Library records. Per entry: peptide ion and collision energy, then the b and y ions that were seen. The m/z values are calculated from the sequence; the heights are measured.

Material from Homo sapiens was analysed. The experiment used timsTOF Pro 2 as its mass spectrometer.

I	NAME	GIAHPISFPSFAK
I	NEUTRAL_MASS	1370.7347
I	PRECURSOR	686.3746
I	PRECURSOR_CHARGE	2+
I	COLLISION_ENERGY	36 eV
           m/z    Abundance %     assignment
============================================
      379.2088             92             b4
      549.3031            100             y5
      783.4036             91             y7
      896.4876             84             y8
      993.5404             96             y9
     1007.5309             46            b10
     1201.6365             62            y11
$$$$

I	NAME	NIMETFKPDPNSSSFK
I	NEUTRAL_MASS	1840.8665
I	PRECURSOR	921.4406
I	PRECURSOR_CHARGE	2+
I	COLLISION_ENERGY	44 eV
           m/z    Abundance %     assignment
============================================
      294.1812             50             y2
      359.1747             58             b3
      381.2133             42             y3
      488.2173             45             b4
      589.2650             49             b5
      736.3334             39             b6
      766.3730             60             y7
      881.4000             22             y8
      961.4811             44             b8
      978.4527            100             y9
     1076.5081             38             b9
     1106.5476             39            y10
     1253.6161             11            y11
     1354.6637             31            y12
     1548.6998             26            b14
$$$$

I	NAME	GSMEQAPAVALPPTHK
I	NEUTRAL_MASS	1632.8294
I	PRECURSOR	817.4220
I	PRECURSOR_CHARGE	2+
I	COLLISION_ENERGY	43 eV
           m/z    Abundance %     assignment
============================================
      405.1439            100             b4
      482.2722             68             y4
      533.2025             35             b5
      579.3250             82             y5
      604.2396             44             b6
      692.4090             70             y6
      763.4461             53             y7
      862.5145             50             y8
      871.3978             48             b9
     1030.6044             47            y10
     1055.5190             60            b11
     1101.6415             60            y11
$$$$

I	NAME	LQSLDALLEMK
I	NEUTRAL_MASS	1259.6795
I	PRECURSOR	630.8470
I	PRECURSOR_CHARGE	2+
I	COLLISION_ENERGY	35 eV
           m/z    Abundance %     assignment
============================================
      278.1533             30             y2
      520.2800            100             y4
      633.3640             48             y5
      704.4011             43             y6
      741.4141             30             b7
      819.4280             30             y7
      932.5121             19             y8
     1019.5442             47             y9
     1147.6028             10            y10
$$$$

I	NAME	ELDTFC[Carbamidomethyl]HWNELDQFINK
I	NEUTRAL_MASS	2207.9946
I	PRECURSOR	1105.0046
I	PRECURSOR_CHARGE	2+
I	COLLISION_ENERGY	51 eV
           m/z    Abundance %     assignment
============================================
      261.1557            100             y2
      606.2770             32             b5
      649.3668             43             y5
      764.3937             65             y6
      877.4778             50             y7
      903.3665             42             b7
     1006.5204             35             y8
     1089.4458             72             b8
     1120.5634             46             y9
     1203.4888             31             b9
     1306.6426             20            y10
     1445.6155             62            b11
     1560.6423             17            b12
$$$$

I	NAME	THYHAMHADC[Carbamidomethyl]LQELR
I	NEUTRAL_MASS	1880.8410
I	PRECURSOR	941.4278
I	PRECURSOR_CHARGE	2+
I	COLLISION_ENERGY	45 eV
           m/z    Abundance %     assignment
============================================
      288.2030             34             y2
      402.1772             62             b3
      539.2361             58             b4
      545.3042             54             y4
      610.2732             31             b5
      741.3137             31             b6
      818.4189            100             y6
     1064.4366             68             b9
     1141.5419             50             y9
$$$$

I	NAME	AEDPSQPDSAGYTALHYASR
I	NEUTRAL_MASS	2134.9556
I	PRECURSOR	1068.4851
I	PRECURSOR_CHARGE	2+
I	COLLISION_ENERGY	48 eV
           m/z    Abundance %     assignment
============================================
      496.2514             69             y4
      628.2573             81             b6
      633.3104             96             y5
      746.3944             63             y6
      840.3370            100             b8
      918.4792             85             y8
      927.3690             38             b9
     1138.5640             77            y10
     1209.6011             38            y11
     1411.6600             59            y13
$$$$

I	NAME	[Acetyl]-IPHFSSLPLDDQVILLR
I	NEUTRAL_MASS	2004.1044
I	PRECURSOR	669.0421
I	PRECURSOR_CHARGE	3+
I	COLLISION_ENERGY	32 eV
           m/z    Abundance %     assignment
============================================
      401.2871             90             y3
      412.7187             98           b7^2
      461.2451             95           b8^2
      514.3712             58             y4
      575.3006             99          b10^2
      591.3481             82          y10^2
      613.4396             90             y5
      632.8140             89          b11^2
      696.8433            100          b12^2
      711.3461             88             b6
      741.4981             38             y6
      824.4301             61             b7
      856.5251             55             y7
      921.4828             86             b8
      971.5520             25             y8
     1034.5669             55             b9
     1084.6361             35             y9
     1149.5939             58            b10
     1181.6888             48            y10
     1264.6208             20            b11
$$$$